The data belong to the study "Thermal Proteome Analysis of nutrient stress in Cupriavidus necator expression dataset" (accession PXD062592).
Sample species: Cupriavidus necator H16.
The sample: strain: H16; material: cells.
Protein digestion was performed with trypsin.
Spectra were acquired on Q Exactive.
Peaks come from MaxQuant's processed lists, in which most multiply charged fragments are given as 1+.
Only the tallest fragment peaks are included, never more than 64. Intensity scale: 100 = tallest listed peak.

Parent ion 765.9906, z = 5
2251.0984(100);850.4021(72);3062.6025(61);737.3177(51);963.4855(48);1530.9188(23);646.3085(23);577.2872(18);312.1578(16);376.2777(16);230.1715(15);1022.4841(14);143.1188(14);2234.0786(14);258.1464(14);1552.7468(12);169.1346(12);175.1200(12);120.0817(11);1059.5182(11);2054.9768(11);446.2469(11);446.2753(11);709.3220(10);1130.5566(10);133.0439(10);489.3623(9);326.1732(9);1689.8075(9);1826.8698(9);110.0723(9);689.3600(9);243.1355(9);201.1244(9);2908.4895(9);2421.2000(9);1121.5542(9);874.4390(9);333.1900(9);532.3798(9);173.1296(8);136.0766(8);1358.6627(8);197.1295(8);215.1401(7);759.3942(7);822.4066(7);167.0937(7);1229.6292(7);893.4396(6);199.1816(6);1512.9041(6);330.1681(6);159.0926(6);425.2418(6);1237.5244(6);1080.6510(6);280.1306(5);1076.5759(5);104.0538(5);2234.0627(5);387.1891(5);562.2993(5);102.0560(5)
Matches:
  [+229.1629]-SEMC[+57.0215]LILESLGIPVEVHHH[+57.0215]EVAGQGQNEIGTR	75%
  none of these	25%
Ions assigned: 102.06 imm E | 104.05 imm M | 110.07 imm H | 133.04 imm C(cam) | 169.13 internal-PV-CO | 173.13 internal-SL-CO | 175.12 y1 | 197.13 internal-PV | 201.12 internal-SL | 215.14 internal-LE-CO | 230.17 cleaved tag | 243.14 internal-LE | 258.15 internal-SLG | 312.16 internal-LES-H2O | 326.17 internal-PVE | 330.17 internal-LES | 333.19 y3 | 387.19 internal-ESLG | 425.24 internal-PVEV | 446.25 b2 | 446.28 y4 | 562.30 internal-PVEVH | 577.29 b3 | 689.36 y6 | 709.32 a4 | 737.32 b4 | 822.41 a5 | 850.40 b5 | 874.44 y8 | 963.49 b6 | 1059.52 y10 | 1076.58 b7 | 1130.56 y11 | 1229.63 y12 | 1358.66 y13 | 1552.75 y14 | 1689.81 y15 | 1826.87 y16 | 2054.98 y18 | 2234.06 y20-NH3 | 2251.10 y20 | 2421.20 y22